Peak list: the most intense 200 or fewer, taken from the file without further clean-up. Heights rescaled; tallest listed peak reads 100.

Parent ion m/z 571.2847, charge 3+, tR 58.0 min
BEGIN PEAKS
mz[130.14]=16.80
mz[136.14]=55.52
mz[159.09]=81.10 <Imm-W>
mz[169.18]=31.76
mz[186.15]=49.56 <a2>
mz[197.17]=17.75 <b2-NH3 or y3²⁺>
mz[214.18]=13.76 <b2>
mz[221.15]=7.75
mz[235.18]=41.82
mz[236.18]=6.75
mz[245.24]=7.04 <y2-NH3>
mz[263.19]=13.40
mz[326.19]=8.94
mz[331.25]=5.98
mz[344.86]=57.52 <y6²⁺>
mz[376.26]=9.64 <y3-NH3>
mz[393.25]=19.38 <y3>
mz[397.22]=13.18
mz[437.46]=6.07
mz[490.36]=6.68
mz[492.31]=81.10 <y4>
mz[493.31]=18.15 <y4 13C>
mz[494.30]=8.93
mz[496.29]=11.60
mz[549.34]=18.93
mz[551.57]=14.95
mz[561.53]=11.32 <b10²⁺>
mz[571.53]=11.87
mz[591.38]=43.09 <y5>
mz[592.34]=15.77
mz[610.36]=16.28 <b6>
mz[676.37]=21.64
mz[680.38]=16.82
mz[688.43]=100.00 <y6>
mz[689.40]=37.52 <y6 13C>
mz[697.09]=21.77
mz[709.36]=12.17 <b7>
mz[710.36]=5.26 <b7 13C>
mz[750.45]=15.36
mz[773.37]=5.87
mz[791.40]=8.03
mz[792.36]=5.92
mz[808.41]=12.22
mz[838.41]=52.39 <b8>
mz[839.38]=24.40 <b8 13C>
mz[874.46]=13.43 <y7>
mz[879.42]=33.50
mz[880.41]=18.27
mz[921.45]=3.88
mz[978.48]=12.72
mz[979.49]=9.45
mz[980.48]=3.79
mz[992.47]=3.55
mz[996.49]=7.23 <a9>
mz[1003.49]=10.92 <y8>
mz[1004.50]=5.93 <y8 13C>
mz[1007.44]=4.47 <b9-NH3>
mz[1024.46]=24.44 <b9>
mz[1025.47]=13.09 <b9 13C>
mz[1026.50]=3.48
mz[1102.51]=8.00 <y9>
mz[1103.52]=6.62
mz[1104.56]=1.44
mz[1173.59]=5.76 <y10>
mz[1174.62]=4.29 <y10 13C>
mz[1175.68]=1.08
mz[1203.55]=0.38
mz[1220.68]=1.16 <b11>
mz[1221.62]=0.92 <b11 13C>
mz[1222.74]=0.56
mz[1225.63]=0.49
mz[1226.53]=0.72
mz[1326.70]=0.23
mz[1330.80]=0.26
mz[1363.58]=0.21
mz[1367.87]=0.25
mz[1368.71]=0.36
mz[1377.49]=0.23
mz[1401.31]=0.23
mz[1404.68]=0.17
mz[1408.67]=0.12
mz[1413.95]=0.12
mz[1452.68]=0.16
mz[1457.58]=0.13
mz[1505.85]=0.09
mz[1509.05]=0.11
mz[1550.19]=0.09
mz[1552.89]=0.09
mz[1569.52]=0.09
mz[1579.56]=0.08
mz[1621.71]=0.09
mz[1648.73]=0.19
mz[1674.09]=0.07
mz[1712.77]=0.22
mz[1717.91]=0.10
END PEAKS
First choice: NVMGHAVEWPVVMSR (confidence 0.99)
PTMs: none
Error: -0.7 ppm
Intensity explained: 60%
Backbone bonds with an ion: 9 of 14
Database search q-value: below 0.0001
Source protein: Serine/threonine-protein kinase ATR (ATR, Q13535)
Protein positions: 163-177
Residues the ladder does not order: N1-V2, M3-H5, M13-R15

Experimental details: Organism(s): Homo sapiens. Experimental condition: strain: HEK; material: cell lysate; extract: GFP-Trap immunoprecipitation, on-bead trypsin/LysC digest; time: 2 days after transfection. The peptides result from digestion with trypsin. Recorded with HCD fragmentation (instrument: Orbitrap Fusion). The fragment scans are low resolution (about ±0.5 m/z).